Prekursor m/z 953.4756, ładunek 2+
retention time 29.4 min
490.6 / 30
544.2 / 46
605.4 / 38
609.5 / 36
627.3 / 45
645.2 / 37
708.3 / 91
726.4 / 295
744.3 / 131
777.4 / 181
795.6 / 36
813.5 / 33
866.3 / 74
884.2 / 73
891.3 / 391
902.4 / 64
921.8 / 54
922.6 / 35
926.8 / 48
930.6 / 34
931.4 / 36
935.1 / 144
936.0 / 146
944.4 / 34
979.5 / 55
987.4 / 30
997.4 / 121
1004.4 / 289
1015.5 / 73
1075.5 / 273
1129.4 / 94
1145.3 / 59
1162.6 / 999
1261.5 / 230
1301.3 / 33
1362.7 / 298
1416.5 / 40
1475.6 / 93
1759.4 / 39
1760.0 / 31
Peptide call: ASGSQLTVSALNGDDTLEK
Assignment confidence: 99%
Modifications: none
Intensity explained: 77%
Bonds covered: 10 of 18
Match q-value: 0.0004
Species: Acetobacterium wieringae
Measured neutral mass: 1904.937 Da
Order not fixed by the main ion series: A1-Q5, G13-D14, T16-K19
What each peak is: b6 = 544.2; y5 = 605.4; b7-H2O = 627.3; b7 = 645.2; b8-H2O = 726.4; b8 = 744.3; y7 = 777.4; y8 = 891.3; b10 = 902.4; p-H2O(2+) = 944.4; b11-H2O = 997.4; y9 = 1004.4; b11 = 1015.5; y10 = 1075.5; b12 = 1129.4; y11 = 1162.6; y12 = 1261.5; y13 = 1362.7; b15 = 1416.5; y14 = 1475.6

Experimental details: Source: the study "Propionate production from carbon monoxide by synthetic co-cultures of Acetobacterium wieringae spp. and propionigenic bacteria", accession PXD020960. Organisms in this study: Acetobacterium wieringae and Anaerotignum neopropionicum DSM 3847. Conditions of this sample: strain: Acetobacterium wieringae strain JM + Anaerotignum neopropionicum DSM 3847; material: cell pellet; treatment: carbon monoxide with 20 mM acetate; medium: basal medium with 1 mM formate, 0.1 g/L yeast extract, 20 mM acetate, CO/N2/CO2 (50:30:20) headspace; time: day 15; extract: SDS lysate, in-gel trypsin digest; fraction: gel slice 2. Digest: trypsin. Acquisition: CID on LTQ Orbitrap. Fragment masses are of low resolution, good to about 0.5 m/z.